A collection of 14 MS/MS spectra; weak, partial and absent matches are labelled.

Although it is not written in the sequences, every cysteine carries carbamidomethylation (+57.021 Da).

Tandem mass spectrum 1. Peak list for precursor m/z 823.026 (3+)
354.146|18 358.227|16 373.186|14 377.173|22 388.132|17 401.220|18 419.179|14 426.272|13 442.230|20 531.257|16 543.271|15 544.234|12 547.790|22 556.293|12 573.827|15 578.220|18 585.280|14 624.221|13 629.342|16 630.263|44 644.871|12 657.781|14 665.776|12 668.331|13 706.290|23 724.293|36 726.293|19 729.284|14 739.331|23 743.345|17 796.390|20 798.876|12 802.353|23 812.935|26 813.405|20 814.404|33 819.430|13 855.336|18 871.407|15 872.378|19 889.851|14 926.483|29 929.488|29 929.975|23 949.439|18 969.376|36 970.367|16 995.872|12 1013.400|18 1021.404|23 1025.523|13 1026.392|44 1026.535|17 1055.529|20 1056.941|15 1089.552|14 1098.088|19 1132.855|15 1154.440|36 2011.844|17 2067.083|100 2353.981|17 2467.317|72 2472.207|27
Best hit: IAQLEEELEEEQGNMEAM(+15.99)SDR
Reliability: 0.99
Cleavages seen: 10 of 20
Neutral mass: 2466.056 Da
Peaks accounted for:
377.17 → y3
426.27 → b4
442.23 → int. AQLE
531.26 → y5-CH4SO
578.22 → y5-NH3
706.29 → y6-H2O
724.29 → y6
813.41 → b7
855.34 → y7
926.48 → b8
969.38 → y8
1021.40 → y17++
1026.39 → y9
1055.53 → b9
2353.98 → y20

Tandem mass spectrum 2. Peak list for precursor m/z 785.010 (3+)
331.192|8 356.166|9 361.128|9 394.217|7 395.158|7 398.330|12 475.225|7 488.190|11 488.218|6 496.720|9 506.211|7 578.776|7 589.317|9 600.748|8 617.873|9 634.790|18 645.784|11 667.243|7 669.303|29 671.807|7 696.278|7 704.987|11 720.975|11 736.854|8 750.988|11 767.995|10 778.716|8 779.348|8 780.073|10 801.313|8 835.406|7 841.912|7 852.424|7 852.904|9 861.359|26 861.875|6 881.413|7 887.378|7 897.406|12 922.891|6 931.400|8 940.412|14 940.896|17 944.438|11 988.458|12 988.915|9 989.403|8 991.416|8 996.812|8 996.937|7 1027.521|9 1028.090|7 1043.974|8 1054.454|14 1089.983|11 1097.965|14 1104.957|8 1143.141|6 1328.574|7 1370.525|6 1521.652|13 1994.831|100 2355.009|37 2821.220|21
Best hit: ASSIDSASNTELQTHDMSSDEK
Reliability: 0.90
Cleavages seen: 7 of 21
Neutral mass: 2352.008 Da
Peaks accounted for:
645.78 → y11++
696.28 → y6
779.35 → prec-NH3+++
861.36 → y15++
931.40 → y17-H2O++
940.41 → y17++
988.92 → y18-H2O++
989.40 → y18-NH3++
1054.45 → y19++
1097.97 → y20++
1994.83 → y18

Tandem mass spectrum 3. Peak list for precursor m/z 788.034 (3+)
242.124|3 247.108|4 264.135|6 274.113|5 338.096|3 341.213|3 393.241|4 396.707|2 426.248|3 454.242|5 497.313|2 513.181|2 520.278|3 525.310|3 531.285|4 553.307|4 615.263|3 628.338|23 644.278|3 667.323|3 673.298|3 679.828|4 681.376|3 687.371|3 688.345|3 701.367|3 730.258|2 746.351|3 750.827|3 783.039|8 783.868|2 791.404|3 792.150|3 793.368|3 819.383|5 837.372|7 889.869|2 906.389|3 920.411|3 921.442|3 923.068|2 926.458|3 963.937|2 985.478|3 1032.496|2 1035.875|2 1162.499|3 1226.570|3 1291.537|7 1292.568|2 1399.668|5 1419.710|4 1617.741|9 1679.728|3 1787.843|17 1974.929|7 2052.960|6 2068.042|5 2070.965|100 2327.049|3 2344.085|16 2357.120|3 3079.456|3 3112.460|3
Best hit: QYPWGIVQVENENHCDFVK
Reliability: 0.90
Cleavages seen: 5 of 18
Neutral mass: 2361.080 Da
Peaks accounted for:
264.14 → a2
615.26 → b5-NH3
681.38 → int. PWGIVQ
750.83 → y12-H2O++
1162.50 → y9
1291.54 → y10
1617.74 → y13
1787.84 → y15
2052.96 → y17-H2O
2070.97 → y17

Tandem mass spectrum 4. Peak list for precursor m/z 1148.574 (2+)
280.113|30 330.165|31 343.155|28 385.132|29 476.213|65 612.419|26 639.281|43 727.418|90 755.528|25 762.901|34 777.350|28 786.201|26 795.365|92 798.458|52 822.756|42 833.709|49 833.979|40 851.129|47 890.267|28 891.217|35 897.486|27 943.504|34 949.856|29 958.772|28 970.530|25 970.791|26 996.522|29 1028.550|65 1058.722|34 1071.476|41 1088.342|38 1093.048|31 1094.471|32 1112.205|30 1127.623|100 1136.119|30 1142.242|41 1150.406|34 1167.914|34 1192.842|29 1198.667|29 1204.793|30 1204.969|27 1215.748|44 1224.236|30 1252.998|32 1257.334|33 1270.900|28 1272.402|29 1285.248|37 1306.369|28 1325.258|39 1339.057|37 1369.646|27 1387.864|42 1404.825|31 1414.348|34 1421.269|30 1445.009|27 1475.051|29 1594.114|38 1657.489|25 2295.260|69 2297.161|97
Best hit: FNVDYGVFEVVNDAPQLLEK
Reliability: 0.90
Cleavages seen: 4 of 19
Neutral mass: 2295.133 Da
Peaks accounted for:
476.21 → b4
639.28 → b5
777.35 → b7-H2O
795.37 → b7
1071.48 → b9

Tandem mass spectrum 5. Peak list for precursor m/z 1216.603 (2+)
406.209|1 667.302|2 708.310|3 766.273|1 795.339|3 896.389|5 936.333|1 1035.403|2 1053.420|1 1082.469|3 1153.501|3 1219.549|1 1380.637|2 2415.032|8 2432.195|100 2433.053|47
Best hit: LHEATDYPWRPALSPFEFQK
Reliability: 0.60
Runners-up: another sequence or form 0.40
Neutral mass: 2431.191 Da
Peaks accounted for:
667.30 → b6
2432.20 → prec

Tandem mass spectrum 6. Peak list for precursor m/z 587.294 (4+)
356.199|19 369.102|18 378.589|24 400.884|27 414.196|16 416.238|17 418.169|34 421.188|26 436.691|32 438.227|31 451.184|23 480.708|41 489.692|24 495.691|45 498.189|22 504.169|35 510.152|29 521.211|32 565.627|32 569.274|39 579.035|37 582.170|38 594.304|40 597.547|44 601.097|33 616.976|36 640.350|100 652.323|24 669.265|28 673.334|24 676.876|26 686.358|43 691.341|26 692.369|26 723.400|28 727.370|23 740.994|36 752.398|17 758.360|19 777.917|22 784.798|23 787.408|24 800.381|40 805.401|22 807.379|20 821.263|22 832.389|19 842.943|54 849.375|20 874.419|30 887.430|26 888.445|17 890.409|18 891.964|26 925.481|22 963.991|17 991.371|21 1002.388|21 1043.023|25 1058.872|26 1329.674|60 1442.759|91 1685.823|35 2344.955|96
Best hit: GTDFQLNQLEGKKSCHTGLGR
Reliability: 0.90
Cleavages seen: 7 of 20
Neutral mass: 2345.147 Da
Peaks accounted for:
400.88 → y11+++
640.35 → y6
758.36 → b7-H2O
800.38 → y7
842.94 → y15++
887.43 → y8
1329.67 → y12
1442.76 → y13

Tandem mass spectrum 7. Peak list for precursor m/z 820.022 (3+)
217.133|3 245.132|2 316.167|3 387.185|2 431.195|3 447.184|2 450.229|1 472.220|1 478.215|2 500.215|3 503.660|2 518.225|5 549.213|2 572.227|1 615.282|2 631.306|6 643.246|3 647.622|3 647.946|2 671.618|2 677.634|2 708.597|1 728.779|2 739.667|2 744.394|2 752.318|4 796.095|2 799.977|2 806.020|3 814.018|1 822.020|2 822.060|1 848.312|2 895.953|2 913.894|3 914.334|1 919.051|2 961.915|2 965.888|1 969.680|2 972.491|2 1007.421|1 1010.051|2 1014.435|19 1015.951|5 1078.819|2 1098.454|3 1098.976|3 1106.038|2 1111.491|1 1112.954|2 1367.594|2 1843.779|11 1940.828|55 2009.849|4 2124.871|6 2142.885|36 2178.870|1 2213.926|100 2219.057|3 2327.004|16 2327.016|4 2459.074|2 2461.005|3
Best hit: MLADSPPQDHSCCSGALYYGTK
Reliability: 0.90
Cleavages seen: 9 of 21
Neutral mass: 2457.044 Da
Peaks accounted for:
217.13 → a2
245.13 → b2
316.17 → b3
387.19 → int. LADS
431.20 → b4
450.23 → y4-H2O
500.22 → b5-H2O
518.23 → b5
615.28 → b6
631.31 → y5
744.39 → y6
752.32 → y13++
814.02 → prec-H2O+++
961.92 → y17-H2O++
1014.44 → y18++
1098.45 → y20-H2O++
1843.78 → y16
1940.83 → y17
2009.85 → y18-H2O
2124.87 → y19-H2O
2142.89 → y19
2213.93 → y20
2327.00 → y21

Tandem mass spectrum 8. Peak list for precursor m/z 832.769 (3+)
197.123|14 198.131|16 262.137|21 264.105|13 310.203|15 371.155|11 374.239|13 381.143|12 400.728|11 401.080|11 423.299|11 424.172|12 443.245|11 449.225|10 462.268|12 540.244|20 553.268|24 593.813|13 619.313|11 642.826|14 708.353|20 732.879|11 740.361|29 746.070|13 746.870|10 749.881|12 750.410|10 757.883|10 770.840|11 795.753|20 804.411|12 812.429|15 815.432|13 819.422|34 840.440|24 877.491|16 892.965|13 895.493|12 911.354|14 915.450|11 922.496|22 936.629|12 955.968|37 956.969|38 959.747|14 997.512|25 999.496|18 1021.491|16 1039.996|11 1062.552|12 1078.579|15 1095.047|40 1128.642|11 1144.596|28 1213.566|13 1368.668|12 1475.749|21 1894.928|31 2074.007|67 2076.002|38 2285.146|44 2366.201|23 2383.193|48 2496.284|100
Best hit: IPVLYGEVEKLEESAVTVMFDK
Reliability: 0.90
Cleavages seen: 8 of 21
Neutral mass: 2495.285 Da
Peaks accounted for:
262.14 → y2
423.30 → b4
540.24 → y4
740.36 → y6
750.41 → b13++
804.41 → y14-H2O++
955.97 → y17++
997.51 → y9
1128.64 → b10
1368.67 → y12
2074.01 → y18
2366.20 → y21-NH3
2383.19 → y21
2496.28 → prec

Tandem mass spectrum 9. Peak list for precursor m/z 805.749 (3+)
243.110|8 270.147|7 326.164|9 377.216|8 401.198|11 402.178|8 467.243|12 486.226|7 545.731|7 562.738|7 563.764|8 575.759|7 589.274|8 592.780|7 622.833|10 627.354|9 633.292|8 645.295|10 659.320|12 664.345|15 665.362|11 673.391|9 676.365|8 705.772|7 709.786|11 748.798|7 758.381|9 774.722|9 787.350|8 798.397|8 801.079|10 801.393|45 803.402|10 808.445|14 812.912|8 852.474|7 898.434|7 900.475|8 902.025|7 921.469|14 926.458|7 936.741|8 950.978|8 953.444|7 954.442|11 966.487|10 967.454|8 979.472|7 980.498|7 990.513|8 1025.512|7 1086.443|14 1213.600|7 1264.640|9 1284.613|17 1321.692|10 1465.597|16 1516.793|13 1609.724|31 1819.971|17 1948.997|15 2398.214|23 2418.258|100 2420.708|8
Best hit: (-17.03)-QEILENKDVVVQHVHFDGLGR
Reliability: 0.90
Cleavages seen: 7 of 20
Neutral mass: 2414.225 Da
Peaks accounted for:
326.16 → a3
401.20 → y7++
467.24 → b4
664.35 → y6
758.38 → b13++
801.39 → y7
900.48 → y8
953.44 → b8
966.49 → y17-NH3++
1264.64 → y11
1819.97 → y16
1949.00 → y17

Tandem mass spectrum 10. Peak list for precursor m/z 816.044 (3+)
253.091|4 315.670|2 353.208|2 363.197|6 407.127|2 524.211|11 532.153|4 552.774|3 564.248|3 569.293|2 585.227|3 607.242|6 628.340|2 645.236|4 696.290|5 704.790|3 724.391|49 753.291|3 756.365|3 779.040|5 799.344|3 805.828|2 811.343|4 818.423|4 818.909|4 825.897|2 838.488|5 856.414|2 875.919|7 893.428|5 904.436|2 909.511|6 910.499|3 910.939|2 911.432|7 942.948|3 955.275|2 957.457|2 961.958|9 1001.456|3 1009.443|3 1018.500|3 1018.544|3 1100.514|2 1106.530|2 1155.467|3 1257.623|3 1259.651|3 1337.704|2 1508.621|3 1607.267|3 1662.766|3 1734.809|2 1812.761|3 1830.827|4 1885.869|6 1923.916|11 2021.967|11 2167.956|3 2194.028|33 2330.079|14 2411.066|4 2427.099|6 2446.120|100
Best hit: DHGDVTADVMCPILEFEADRR
Reliability: 0.90
Cleavages seen: 5 of 20
Neutral mass: 2445.110 Da
Peaks accounted for:
253.09 → b2
407.13 → b4-H2O
524.21 → b5
607.24 → b6-H2O
696.29 → b7
875.92 → y14++
904.44 → y7-H2O
911.43 → y15++
961.96 → y16++
1018.50 → y8-NH3
2021.97 → y17
2194.03 → y19
2446.12 → prec

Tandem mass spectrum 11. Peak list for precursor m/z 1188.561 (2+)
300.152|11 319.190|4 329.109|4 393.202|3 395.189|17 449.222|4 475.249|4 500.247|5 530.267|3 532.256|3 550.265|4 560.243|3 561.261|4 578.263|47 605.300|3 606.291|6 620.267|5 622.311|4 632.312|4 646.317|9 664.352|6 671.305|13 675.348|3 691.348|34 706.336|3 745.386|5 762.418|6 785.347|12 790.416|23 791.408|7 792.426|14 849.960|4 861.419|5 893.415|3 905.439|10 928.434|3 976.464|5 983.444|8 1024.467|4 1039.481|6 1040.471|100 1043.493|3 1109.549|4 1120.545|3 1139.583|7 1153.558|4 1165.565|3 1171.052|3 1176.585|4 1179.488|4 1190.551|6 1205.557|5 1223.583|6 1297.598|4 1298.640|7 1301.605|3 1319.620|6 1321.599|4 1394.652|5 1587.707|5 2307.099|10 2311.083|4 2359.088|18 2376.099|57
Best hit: ADIMFLVDSSGSIGPTNFETM(+15.99)K
Reliability: 0.99
Cleavages seen: 12 of 21
Neutral mass: 2375.107 Da
Peaks accounted for:
300.15 → b3
395.19 → y3
550.27 → a5
560.24 → b5-H2O
578.26 → b5
671.31 → y5
691.35 → b6
762.42 → a7
785.35 → y6
790.42 → b7
905.44 → b8
976.46 → y9-CH4SO
983.44 → y8
1040.47 → y9
1153.56 → y10
1176.59 → y11-CH4SO
1205.56 → b12-H2O
1297.60 → y12
2376.10 → prec

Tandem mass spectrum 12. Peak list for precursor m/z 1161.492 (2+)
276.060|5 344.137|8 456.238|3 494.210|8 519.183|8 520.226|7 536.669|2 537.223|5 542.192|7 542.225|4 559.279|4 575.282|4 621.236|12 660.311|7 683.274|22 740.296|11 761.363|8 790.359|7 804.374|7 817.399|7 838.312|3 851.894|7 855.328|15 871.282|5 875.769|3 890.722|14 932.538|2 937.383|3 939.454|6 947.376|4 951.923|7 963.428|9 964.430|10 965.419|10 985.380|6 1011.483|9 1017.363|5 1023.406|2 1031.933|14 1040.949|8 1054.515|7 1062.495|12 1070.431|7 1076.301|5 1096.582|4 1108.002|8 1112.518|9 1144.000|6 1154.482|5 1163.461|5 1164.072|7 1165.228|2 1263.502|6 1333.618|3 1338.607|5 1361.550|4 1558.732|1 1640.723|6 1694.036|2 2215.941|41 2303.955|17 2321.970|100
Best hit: LFCDFGDEFEVSDTTGEEPK
Reliability: 0.90
Cleavages seen: 9 of 19
Neutral mass: 2320.969 Da
Peaks accounted for:
559.28 → y5
660.31 → y6
683.27 → b5
740.30 → b6
761.36 → y7
855.33 → b7
963.43 → y9
964.43 → y9 iso1
1062.50 → y10
1338.61 → y12
2321.97 → prec

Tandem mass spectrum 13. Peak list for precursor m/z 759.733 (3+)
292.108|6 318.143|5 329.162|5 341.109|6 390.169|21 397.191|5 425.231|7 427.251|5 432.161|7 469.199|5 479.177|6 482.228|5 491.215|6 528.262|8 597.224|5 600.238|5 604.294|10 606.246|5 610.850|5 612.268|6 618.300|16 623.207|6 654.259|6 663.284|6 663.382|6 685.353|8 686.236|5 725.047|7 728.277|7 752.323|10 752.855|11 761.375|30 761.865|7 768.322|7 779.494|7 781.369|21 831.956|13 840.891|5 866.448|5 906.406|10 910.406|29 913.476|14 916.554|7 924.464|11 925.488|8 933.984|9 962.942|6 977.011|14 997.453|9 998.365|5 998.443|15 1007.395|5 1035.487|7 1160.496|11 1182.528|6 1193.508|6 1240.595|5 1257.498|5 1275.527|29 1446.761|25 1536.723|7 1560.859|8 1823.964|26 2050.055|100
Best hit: NLPEYTLLCQEHAAVLLHR
Reliability: 0.90
Cleavages seen: 6 of 18
Neutral mass: 2276.177 Da
Peaks accounted for:
390.17 → int. PEY
491.22 → int. PEYT
779.49 → y7
916.55 → y8
977.01 → y16++
1446.76 → y12
1823.96 → y15
2050.06 → y17

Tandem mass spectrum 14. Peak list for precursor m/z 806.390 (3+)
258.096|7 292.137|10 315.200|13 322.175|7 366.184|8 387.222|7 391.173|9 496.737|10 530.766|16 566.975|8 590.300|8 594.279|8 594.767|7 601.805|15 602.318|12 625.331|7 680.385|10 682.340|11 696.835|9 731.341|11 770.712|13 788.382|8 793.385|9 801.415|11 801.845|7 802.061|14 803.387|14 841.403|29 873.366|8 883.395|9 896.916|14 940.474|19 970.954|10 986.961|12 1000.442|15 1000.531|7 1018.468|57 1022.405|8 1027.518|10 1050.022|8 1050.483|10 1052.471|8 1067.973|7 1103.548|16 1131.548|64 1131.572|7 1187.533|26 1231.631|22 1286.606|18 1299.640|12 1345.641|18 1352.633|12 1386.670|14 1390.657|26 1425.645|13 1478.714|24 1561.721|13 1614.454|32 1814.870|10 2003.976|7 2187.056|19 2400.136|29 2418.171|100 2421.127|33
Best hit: TEALNHHNTLVCSVTDFYPAK
Reliability: 0.99
Cleavages seen: 10 of 20
Neutral mass: 2416.148 Da
Peaks accounted for:
315.20 → y3
594.28 → y10++
625.33 → y5
803.39 → b7
841.40 → y7
896.92 → b16++
940.47 → y8
1000.44 → b9-H2O
1018.47 → b9
1027.52 → y9
1103.55 → a10
1131.55 → b10
1187.53 → y10
1286.61 → y11
1390.66 → b12
2187.06 → y19

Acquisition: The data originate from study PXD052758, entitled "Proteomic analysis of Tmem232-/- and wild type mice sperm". Sample species: Mus musculus. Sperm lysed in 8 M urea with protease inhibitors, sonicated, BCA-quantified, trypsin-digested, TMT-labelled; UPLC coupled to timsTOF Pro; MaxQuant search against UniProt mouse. The protease used was trypsin. Spectra from timsTOF Pro. Fragments with a clear isotope pattern were recalculated as singly charged ions.